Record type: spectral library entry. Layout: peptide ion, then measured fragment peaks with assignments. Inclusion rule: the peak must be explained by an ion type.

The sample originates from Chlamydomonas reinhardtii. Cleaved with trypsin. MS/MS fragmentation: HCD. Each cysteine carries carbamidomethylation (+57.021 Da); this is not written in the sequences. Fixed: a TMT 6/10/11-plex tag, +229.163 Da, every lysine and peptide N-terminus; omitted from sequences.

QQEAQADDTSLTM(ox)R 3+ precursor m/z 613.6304
112.087 8 Imm-R-NH3
158.092 7 y1-NH3
175.119 27 y1
200.102 9 internal AQ
217.081 2 internal DT
230.169 23 tag ion
231.060 2 internal DD
258.155 2 y2-CH4SO
322.151 2 y2
330.233 8 a1
353.682 2 y6-H2O²⁺
358.227 27 b1
359.204 10 y3-CH4SO
423.202 11 y3
458.291 4 a2
472.287 11 y4-CH4SO
486.286 57 b2
536.285 8 y4
559.319 24 y5-CH4SO
587.334 16 a3
598.301 5 b3-NH3
615.328 100 b3
623.316 12 y5
658.370 4 a4
660.365 33 y6-CH4SO
668.353 2 b4-H2O
686.365 53 b4
724.365 7 y6
775.393 23 y7-CH4SO
786.429 3 a5
814.421 19 b5
839.391 7 y7
885.458 2 b6
890.419 20 y8-CH4SO
954.418 3 y8
961.457 21 y9-CH4SO
983.459 2 b7-NH3
1000.486 3 b7
1025.457 3 y9
Confidence in the match: 99%

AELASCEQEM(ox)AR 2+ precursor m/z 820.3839
112.087 1 Imm-R-NH3
133.042 1 Imm-C(cam)
158.092 3 y1-NH3
175.118 10 y1
229.129 1 y2-NH3
230.169 15 tag ion
246.155 4 y2
273.211 5 a1
301.206 7 b1
329.192 6 y3-CH4SO
402.253 5 a2
430.248 16 b2
515.338 3 a3
543.332 7 b3
586.293 5 y5-CH4SO
614.368 10 b4
701.400 6 b5
715.335 1 y6-CH4SO
788.382 100 precursor-CH4SO²⁺
833.439 3 a6
861.431 4 b6
875.363 1 y7-CH4SO
962.394 5 y8-CH4SO
990.470 6 b7
1033.430 7 y9-CH4SO
1118.532 5 b8
1146.515 7 y10-CH4SO
1219.573 1 a9
1247.583 5 b9
1275.554 7 y11-CH4SO
Confidence in the match: 99%